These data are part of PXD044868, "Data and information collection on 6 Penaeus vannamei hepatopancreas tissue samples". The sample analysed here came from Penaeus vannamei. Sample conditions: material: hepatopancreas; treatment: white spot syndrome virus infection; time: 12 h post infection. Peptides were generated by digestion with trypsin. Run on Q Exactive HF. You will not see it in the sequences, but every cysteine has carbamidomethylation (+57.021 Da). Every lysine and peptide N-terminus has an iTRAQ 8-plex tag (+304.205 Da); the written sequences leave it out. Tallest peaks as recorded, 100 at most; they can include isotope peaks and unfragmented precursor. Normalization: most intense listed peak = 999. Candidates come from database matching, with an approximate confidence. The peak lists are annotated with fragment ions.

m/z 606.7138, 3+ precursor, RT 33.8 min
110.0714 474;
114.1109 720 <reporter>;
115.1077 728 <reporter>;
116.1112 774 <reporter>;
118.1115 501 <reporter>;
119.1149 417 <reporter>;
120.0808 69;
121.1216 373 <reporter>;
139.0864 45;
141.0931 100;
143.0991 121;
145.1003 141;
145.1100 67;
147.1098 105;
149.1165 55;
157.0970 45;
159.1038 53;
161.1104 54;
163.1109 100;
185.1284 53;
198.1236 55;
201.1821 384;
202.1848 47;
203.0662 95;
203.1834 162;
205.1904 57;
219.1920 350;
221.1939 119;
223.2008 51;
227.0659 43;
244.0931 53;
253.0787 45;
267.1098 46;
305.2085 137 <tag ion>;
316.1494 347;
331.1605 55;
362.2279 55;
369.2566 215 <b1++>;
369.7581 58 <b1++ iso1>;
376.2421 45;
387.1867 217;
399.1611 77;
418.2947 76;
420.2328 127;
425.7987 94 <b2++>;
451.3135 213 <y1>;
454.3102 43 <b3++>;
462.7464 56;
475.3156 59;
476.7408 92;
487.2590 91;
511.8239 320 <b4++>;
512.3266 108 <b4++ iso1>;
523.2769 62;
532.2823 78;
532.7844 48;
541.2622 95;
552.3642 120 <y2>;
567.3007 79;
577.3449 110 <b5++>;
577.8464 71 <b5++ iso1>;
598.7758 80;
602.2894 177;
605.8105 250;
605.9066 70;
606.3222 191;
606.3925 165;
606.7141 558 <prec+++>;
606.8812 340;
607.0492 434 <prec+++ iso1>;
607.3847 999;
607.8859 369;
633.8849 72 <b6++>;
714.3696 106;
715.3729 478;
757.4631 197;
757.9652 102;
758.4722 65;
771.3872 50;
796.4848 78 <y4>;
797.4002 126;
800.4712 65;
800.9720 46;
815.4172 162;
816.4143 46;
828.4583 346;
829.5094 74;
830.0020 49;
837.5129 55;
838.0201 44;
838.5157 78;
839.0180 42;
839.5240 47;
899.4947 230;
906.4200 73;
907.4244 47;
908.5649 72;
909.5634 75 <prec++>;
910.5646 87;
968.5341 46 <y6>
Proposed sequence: KIGDMITK
Reliability: high
Modifications: only the fixed ones | Chemical formula: C60[13C]21H144N19[15N]3O21S | Calculated mass: 1817.1213 Da | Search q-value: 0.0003